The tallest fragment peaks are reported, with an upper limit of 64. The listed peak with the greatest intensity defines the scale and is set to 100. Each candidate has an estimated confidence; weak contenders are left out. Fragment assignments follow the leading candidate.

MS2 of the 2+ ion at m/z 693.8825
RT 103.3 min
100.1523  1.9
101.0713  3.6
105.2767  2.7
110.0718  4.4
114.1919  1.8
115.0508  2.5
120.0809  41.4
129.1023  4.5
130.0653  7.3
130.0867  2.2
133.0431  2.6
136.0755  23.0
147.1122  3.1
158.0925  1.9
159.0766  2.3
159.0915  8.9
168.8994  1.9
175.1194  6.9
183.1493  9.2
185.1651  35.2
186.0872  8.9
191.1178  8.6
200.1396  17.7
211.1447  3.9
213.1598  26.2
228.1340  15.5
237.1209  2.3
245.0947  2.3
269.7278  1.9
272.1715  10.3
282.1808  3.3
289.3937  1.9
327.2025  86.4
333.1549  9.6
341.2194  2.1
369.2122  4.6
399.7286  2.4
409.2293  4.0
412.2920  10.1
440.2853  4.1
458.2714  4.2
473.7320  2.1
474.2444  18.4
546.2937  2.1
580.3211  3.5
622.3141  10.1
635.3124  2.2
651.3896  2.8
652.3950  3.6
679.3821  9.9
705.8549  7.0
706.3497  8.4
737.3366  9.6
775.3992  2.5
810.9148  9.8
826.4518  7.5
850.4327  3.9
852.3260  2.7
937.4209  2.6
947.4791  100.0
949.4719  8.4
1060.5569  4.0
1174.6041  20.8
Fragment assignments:
  175.1194 y1
  622.3141 y6
  737.3366 y7
  850.4327 y8
  947.4791 y9
  474.2444 y9++
  1060.5569 y10
  1174.6041 y11
  213.1598 b2
  327.2025 b3
  440.2853 b4
  158.0925 y1-NH3
  185.1651 a2
  412.2920 a4
  183.1493 internal-LP-CO
  200.1396 internal-IN-CO
  211.1447 internal-LP
  228.1340 internal-IN
  341.2194 internal-INL
Top candidate: VINLPLDSTATSR
Estimated confidence: 99%
PTMs: none | Monoisotopic mass: 1385.7514 Da | Precursor error: -0.7 ppm | Bonds covered: 7 of 12 | Observed mass: 1385.750 Da

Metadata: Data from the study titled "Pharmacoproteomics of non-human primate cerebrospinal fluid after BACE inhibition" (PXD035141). This sample is of Macaca mulatta origin. Experimental condition: material: cerebrospinal fluid. Proteolysis: trypsin. Peptides were fragmented with HCD and the spectra were recorded on Q Exactive.